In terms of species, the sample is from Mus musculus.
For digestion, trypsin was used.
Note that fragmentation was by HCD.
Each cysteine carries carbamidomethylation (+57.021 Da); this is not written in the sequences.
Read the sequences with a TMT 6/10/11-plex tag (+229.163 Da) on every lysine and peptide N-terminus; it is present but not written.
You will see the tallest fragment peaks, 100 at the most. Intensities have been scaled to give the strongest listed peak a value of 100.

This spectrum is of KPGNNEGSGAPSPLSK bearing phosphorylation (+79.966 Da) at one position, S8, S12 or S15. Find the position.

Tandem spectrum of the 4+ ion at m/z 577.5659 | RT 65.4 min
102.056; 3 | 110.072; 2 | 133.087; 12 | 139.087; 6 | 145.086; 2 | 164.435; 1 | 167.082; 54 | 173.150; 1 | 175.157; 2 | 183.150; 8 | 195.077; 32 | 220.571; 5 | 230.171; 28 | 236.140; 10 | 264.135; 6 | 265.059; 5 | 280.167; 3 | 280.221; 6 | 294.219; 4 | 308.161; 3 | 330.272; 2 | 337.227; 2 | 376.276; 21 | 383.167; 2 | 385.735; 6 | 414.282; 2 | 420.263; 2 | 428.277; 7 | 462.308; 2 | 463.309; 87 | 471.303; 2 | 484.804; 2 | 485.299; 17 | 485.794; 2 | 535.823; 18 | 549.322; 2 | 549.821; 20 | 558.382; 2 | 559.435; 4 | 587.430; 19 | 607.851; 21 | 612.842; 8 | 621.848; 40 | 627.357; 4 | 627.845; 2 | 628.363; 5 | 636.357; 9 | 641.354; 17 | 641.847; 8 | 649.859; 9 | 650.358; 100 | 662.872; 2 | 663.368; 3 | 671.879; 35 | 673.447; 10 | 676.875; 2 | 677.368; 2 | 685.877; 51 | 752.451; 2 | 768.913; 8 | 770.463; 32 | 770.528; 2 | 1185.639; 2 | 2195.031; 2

Assigned site S12: KPGNNEGSGAPS(ph)PLSK. Modification at S12 explains y4^2+ at 337.227, y2 at 463.309 and y4 at 673.447; modification at S15 does not. It is S12, and not S8, that fits b8^2+ at 621.848, b9^2+ at 650.358 and b10^2+ at 685.877.

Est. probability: 0.99
Peak identities:
376.276  y1 +K
463.309  y2 +S
673.447  y4 +PL
337.227  y4^2+
587.430  b1 +K
294.219  b1^2+
428.277  b4^2+ +PGN
485.299  b5^2+ +N
549.821  b6^2+ +E
621.848  b8^2+ +GS
650.358  b9^2+ +G
685.877  b10^2+ +A
558.382  y3-H2O
420.263  y6-H3PO4^2+
612.842  b8-H2O^2+
641.354  b9-H2O^2+
641.847  b9-NH3^2+
676.875  b10-H2O^2+
677.368  b10-NH3^2+
768.913  b12-H3PO4^2+
559.435  a1
265.059  internal-PS(ph)
383.167  internal-PGNN
102.056  imm E
230.171  cleaved tag